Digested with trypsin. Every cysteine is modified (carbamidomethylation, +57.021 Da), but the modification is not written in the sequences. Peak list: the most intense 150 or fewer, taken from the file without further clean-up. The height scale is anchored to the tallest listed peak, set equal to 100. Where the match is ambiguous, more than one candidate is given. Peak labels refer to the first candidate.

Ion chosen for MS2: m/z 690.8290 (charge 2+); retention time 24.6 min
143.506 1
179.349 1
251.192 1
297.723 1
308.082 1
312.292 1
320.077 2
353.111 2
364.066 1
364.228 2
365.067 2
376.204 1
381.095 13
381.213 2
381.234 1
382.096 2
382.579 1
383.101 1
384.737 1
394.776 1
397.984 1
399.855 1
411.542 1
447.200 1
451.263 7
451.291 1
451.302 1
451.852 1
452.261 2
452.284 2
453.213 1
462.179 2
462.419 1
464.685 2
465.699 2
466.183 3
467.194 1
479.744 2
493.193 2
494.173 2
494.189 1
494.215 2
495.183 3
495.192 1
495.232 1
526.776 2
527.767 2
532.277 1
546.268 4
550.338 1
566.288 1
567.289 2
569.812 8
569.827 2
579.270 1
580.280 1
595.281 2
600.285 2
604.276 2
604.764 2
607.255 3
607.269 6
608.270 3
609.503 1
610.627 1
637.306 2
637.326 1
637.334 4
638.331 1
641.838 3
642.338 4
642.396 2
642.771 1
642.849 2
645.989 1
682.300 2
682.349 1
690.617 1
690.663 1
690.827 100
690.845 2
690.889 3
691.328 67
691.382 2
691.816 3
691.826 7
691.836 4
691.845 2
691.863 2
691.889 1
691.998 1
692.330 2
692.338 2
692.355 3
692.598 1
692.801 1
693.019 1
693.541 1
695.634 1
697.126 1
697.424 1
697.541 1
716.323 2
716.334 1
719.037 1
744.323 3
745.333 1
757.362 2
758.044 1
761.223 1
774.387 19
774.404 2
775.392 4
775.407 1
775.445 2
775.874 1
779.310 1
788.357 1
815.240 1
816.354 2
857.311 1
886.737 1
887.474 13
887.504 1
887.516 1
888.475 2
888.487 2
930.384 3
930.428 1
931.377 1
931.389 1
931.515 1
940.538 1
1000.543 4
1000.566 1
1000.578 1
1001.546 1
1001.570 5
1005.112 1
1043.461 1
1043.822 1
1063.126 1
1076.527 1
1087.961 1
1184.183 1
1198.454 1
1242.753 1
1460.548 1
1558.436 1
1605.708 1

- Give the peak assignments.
  381.095,b2
382.096,b2 13C
383.101,b2 13C2
451.263,y3
465.699,b7 2+
466.183,a3
494.173,b3
566.288,y4
579.270,a4
607.269,b4
608.270,b4 13C
637.334,y5
641.838,precursor-H3PO4 2+
642.338,precursor-H3PO4 2+ 13C
682.300,precursor-NH3 2+
690.827,precursor 2+
691.328,precursor 2+ 13C
691.826,precursor 2+ 13C2
716.323,a5
744.323,b5
745.333,b5 13C
757.362,y6-NH3
774.387,y6
775.392,y6 13C
887.474,y7
888.475,y7 13C
930.384,b7
931.389,b7 13C
1000.566,y8
1043.461,b8

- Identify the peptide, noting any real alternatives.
  1) Y[+79.9663]HIIHADIYR [99%]